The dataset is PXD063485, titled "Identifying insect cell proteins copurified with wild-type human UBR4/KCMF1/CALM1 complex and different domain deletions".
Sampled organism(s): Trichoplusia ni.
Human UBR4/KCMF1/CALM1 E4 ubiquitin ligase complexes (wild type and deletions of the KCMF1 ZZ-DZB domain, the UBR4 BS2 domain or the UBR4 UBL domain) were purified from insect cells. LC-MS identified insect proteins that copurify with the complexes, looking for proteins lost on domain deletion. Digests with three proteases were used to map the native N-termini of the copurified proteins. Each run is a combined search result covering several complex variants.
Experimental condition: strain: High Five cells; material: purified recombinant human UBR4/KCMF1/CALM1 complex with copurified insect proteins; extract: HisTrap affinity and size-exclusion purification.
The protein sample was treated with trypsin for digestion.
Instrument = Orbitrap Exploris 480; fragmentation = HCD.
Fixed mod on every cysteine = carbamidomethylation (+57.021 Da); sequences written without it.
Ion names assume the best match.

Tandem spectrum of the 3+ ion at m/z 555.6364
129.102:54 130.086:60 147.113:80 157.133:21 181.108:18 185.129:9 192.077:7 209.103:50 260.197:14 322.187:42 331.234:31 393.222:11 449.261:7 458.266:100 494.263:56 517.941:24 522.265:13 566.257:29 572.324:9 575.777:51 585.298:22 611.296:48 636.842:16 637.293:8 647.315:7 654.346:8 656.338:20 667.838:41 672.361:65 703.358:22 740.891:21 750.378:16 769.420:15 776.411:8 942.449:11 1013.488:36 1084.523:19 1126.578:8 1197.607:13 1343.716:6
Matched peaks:
- 129.102: y1-H2O
- 130.086: y1-NH3
- 147.113: y1
- 157.133: a2
- 181.108: int. AH-CO
- 185.129: b2
- 209.103: int. AH
- 260.197: y2
- 322.187: b3
- 331.234: y3
- 393.222: b4
- 449.261: y8-H2O++
- 458.266: y8++
- 494.263: y13+++
- 517.941: y14+++
- 522.265: b5
- 572.324: y10++
- 636.842: y11++
- 667.838: b12++
- 672.361: y12++
- 703.358: b13++
- 740.891: y13++
- 750.378: b7
- 776.411: y14++
- 1343.716: y12
Assignment: LAHAELDERALDALK - 99%
Mods: none
Chemical formula: C72H121N21O24
Mass error: -1.2 ppm
Explained intensity: 72%
Bond coverage: 9 of 14
Protein: Heterogeneous nuclear ribonucleoprotein R (LOC113496737, A0A7E5VUB5)
Location: 51-65
Species: Trichoplusia ni
Observed mass: 1663.887 Da
Order not shown by the fragments: L6-D7, E8-D12